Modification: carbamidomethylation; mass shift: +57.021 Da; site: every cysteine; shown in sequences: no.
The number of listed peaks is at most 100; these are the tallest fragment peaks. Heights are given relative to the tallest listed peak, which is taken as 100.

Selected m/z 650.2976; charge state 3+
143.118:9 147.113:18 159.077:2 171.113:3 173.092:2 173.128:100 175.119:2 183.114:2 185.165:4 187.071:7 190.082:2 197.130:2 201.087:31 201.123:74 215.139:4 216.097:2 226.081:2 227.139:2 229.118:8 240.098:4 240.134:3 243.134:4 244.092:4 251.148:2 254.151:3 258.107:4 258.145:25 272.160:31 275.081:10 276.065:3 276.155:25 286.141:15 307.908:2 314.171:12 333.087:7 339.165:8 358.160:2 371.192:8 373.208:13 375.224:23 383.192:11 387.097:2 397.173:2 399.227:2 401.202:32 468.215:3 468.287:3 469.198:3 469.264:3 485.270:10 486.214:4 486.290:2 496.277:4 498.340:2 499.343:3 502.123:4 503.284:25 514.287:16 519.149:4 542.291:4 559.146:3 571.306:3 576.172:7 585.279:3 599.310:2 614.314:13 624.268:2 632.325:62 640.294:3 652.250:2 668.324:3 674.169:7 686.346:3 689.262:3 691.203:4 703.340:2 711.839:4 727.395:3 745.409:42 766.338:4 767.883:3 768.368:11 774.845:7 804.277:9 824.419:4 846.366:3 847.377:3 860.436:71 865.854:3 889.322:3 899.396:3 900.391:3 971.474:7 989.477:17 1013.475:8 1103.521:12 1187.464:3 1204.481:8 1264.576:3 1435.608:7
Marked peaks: 173.128 a2, 201.123 b2, 860.436 y7, 632.325 y5, 745.409 y6, 401.202 b4, 272.160 b3, 201.087 AE internal, 503.284 y4, 276.155 y2, 258.145 y2-H2O, 375.224 y3, 147.113 y1, 989.477 y8, 514.287 b5, 286.141 LGD internal, 614.314 y5-H2O, 373.208 y6 2+, 1103.521 y9, 314.171 LAE internal, 383.192 b4-H2O, 485.270 y4-H2O, 275.081 CN internal, 143.118 LG-CO internal, 229.118 DL internal, 1204.481 b11, 371.192 LEQ internal, 333.087 GDC internal, 774.845 y13 2+, 971.474 y8-H2O, 1435.608 y12, 240.098 EQ-H2O internal, 244.092 NE internal, 496.277 b5-H2O, 519.149 DCNE internal, 243.134 EL internal, 258.107 EQ internal, 215.139 EL-CO internal, 766.338 y13-NH3 2+, 668.324 b7-H2O, 571.306 b6, 171.113 LG internal, 276.065 DC internal, 846.366 b8, 254.151 b3-H2O, 727.395 y6-H2O, 486.290 a5, 226.081 NE-H2O internal, 183.114 b2-H2O, 358.160 EDL internal, 173.092 AE-CO internal, 216.097 NE-CO internal
Proposed sequence: SLAELGDCNEDLEQVEK [99%]
Modified residues: only the fixed ones; Precursor mass error: -1.1 ppm; Share of listed intensity explained: 83%; Bond coverage: 14 of 16; Source protein: Spondin-1 (SPON1, Q9HCB6); Position in protein: 643-659; Neutral mass: 1947.871 Da

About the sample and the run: Sample organism: Homo sapiens. Sample conditions: strain: OVCAR3; material: exosomes from cell culture; health: epithelial ovarian cancer; method: Q Exactive LC-MS/MS. Cleavage enzyme: trypsin. Spectra were acquired by HCD fragmentation.